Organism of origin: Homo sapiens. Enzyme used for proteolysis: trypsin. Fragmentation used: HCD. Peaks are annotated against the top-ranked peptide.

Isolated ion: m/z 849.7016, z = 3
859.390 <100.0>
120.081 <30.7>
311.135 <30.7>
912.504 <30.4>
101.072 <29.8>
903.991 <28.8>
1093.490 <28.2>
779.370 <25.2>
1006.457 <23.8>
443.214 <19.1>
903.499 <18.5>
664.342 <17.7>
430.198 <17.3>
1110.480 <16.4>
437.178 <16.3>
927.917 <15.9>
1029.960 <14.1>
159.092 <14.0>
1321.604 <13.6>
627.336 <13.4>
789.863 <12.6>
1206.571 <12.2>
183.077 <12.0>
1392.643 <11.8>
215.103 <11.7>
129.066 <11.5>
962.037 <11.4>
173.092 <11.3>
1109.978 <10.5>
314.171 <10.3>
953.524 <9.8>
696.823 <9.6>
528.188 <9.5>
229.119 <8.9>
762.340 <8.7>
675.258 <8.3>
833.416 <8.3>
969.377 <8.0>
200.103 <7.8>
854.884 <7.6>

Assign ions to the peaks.
y6 762.34, y7 859.39, y7^2 430.20, y8 1006.46, y9 1093.49, y10 1206.57, y11 1321.60, y12 1392.64, y12^2 696.82, y13^2 789.86, y15^2 927.92, y17^2 1029.96, y18^2 1109.98, b8 969.38, b2-H2O 183.08, b3-H2O 311.14, b5-H2O 528.19, b6-H2O 675.26, a2 173.09, int AQ 200.10, int DL 229.12, imm. Q 101.07, imm. F 120.08, imm. W 159.09, y18^2 13C 1110.48

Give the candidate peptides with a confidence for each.
EAQC(+57.02)GFFEWADLSFPFC(+57.02)NHGK [confident, 99%]

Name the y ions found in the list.
y6, y7, y8, y9, y10, y11, y12, y13, y15, y17 and y18.

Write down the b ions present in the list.
b8.

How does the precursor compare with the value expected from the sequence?
Calculation gives m/z 849.7001, hence an error of +1.8 ppm.